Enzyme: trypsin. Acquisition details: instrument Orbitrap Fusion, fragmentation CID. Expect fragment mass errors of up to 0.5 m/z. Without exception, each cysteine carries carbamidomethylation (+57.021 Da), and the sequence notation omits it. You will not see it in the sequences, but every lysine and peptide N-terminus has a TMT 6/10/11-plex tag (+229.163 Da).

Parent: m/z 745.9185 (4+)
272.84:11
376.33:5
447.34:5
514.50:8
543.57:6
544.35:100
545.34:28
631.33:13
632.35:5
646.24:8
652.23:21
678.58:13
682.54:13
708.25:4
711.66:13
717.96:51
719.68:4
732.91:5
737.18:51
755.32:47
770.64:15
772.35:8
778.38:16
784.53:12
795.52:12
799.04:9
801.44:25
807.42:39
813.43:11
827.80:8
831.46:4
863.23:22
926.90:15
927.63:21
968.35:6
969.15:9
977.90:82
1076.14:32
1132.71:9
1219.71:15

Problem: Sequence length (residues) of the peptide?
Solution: 24 amino acid residues.

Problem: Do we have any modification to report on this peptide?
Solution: No, there is none to report.

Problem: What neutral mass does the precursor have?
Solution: Multiplying (m/z − 1.00728) by 4 gives a neutral mass of 2979.645 Da.

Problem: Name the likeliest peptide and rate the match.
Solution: DVTNFLLEHQLGGAQTPVLSSPAK
Match confidence: very high, 99%

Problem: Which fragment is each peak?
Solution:
y3^2 272.84
y1 376.33
y2 447.34
y8^2 514.50
y3 544.35
y4 631.33
y4 M+1 632.35
b11^2 770.64
y14^2 or a5 778.38
b12^2 799.04
y6-H2O 813.43
b13^2 827.80
y6 831.46
b14^2 863.23
b15^2 926.90
b16-H2O^2 968.35
b16^2 977.90

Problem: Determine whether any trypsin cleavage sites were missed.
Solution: Missed sites: 0.